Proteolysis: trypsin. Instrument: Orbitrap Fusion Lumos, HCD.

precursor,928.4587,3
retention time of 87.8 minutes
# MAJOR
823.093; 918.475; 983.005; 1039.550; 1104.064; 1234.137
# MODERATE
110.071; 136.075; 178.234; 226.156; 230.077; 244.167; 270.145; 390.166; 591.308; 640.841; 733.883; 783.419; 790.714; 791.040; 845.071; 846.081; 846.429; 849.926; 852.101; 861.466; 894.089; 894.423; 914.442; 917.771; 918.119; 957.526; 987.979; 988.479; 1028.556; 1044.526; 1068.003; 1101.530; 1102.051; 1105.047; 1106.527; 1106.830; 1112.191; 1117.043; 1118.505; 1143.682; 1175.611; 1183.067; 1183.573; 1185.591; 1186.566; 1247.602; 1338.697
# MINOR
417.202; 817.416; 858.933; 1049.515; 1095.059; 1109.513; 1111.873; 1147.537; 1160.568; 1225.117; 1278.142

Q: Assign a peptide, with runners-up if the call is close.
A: DNSPYEIENGVVWVPFRGADYSLR, probability 99%

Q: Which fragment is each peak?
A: y17^2 at 983.01; y18^2 at 1039.55; y21^3 at 823.09; y19^2 at 1104.06; y16^2 at 918.48; y21^2 at 1234.14; y20^2 at 1185.59; y15^2 at 861.47; y10^2 at 591.31; y12^2 at 733.88; y22^3 at 852.10; int PYE at 390.17; b2 at 230.08; y13^2 at 783.42; Y immonium at 136.08; y11^2 at 640.84; y21-H2O^2 at 1225.12; y19-H2O^2 at 1095.06